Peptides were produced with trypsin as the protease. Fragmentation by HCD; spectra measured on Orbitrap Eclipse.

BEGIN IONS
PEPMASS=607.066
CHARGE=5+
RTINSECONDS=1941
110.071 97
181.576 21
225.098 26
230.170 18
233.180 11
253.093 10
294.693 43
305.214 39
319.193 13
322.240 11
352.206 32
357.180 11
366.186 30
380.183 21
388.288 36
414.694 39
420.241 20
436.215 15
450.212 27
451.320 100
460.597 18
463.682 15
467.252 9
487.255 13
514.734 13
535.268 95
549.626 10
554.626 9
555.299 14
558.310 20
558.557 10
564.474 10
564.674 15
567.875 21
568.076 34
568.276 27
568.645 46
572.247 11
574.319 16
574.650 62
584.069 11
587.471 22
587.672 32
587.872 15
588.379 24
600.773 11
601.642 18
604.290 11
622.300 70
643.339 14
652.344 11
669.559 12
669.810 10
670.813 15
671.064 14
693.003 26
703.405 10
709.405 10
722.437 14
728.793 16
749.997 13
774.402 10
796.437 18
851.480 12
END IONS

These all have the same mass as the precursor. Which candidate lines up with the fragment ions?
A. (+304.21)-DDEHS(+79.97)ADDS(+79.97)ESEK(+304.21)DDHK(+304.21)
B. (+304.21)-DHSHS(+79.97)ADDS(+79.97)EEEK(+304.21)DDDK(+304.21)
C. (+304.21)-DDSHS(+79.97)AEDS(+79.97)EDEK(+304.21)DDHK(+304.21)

Choice C, (+304.21)-DDSHS(+79.97)AEDS(+79.97)EDEK(+304.21)DDHK(+304.21). How many b and y ions match? 8 for A, 2 for B and 11 for C.

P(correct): 99%
Fragment ions:
  110.071 immonium H
  225.098 int(SH)
  253.093 int(DH)
  294.693 y2++
  305.214 cleaved tag
  352.206 y3++
  380.183 b4++
  414.694 b5-H3PO4++
  420.241 b1+
  450.212 b6-H3PO4++
  451.320 y1+
  460.597 y6+++
  463.682 b5++
  514.734 b7-H3PO4++
  535.268 b2+
  572.247 b8-H3PO4++
  587.471 precursor-H3PO4^5
  587.672 precursor-H3PO4^5 13C
  587.872 precursor-H3PO4^5 13C2
  588.379 y2+
  604.290 b3-H2O+
  622.300 b3+
  703.405 y3+